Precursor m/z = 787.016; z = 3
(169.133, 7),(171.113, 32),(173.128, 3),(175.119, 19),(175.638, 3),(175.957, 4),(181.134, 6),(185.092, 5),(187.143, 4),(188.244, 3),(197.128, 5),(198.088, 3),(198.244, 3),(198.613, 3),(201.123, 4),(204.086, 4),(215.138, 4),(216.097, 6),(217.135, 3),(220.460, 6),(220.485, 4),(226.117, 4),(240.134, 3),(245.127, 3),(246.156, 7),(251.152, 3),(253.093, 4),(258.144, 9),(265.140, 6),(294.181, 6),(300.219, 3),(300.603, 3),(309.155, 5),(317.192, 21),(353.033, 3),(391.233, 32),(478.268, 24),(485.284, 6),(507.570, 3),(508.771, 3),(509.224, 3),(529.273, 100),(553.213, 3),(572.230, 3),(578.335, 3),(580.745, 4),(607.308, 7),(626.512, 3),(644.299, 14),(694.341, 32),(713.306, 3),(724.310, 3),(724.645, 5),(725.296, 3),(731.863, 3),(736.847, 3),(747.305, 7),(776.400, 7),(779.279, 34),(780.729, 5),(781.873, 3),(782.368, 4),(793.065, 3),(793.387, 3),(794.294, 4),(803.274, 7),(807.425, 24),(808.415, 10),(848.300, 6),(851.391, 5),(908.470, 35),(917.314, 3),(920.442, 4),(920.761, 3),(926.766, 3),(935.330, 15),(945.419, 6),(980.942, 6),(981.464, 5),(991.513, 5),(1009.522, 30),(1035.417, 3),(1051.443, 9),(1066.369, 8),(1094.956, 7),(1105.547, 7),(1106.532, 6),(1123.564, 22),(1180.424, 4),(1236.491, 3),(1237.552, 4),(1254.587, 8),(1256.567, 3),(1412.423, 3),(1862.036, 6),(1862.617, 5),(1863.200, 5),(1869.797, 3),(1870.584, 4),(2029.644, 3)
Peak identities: [(175.119, "y1"), (246.156, "y2"), (317.192, "y3"), (529.273, "y5"), (265.140, "y5++"), (644.299, "y6"), (747.305, "y7"), (1051.443, "y19++"), (1094.956, "y20++"), (171.113, "b2"), (258.144, "b3"), (240.134, "b3-H2O")]
Matches:
1. GISCM[Oxidation]NTTLSESPFKCDPDAAR, 0.90
Modified residues: oxidation on M5 | Elemental formula: C96H155N27O36S3 | Monoisotopic mass: 2358.0290 Da | Bonds covered: 8 of 21 | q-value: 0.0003 | Source protein: Inorganic pyrophosphatase (PPA1, Q15181) | Residues: 239-260

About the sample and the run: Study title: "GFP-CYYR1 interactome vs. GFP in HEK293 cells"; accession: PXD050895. The biological source of the sample is Homo sapiens. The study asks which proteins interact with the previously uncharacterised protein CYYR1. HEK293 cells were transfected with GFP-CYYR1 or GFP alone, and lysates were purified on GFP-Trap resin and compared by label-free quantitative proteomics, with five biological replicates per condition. Protein cleavage by trypsin. Peptides were fragmented with HCD and the spectra were recorded on Q Exactive HF-X.